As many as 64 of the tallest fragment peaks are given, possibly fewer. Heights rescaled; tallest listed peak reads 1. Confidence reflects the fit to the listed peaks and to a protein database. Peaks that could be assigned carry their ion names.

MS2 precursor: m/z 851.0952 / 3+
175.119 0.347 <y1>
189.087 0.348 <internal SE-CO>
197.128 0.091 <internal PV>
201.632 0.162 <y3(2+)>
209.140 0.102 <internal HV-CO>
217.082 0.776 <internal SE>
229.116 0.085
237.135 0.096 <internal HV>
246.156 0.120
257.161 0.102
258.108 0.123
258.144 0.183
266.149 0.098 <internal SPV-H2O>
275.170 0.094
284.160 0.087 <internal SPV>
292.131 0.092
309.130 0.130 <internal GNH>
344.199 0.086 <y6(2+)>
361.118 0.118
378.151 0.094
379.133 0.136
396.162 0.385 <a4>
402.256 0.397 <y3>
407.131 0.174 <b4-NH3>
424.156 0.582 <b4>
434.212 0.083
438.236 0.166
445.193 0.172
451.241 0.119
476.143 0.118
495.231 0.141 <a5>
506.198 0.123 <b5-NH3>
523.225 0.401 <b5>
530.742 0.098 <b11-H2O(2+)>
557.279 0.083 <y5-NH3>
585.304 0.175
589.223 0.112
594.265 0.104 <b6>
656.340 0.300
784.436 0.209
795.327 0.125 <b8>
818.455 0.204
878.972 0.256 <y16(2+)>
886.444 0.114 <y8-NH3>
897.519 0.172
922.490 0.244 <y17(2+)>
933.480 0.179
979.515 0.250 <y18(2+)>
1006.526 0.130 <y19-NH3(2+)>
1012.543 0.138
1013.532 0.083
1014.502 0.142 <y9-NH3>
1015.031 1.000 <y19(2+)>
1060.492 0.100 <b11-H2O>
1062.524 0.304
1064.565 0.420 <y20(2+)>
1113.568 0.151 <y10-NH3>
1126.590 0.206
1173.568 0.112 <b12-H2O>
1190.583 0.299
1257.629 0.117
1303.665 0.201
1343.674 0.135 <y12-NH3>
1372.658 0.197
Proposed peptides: {"N[+0.9840]GNHVANSPVSIMVVQSEIGDARR": "likely, 65%", "NGN[+0.9840]HVANSPVSIMVVQSEIGDARR": "long shot, 25%"}
Localization is not certain.
Protein: Filamin-B (FLNB, O75369)

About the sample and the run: The specimen is from Homo sapiens. Recorded for this sample: material: colon mucosa biopsy; clinical group: rheumatoid arthritis, gastrointestinal healthy; method: label-free LC-MS/MS, Q Exactive Plus, positive DDA. Cleavage enzyme: trypsin. How were the ions fragmented? By HCD.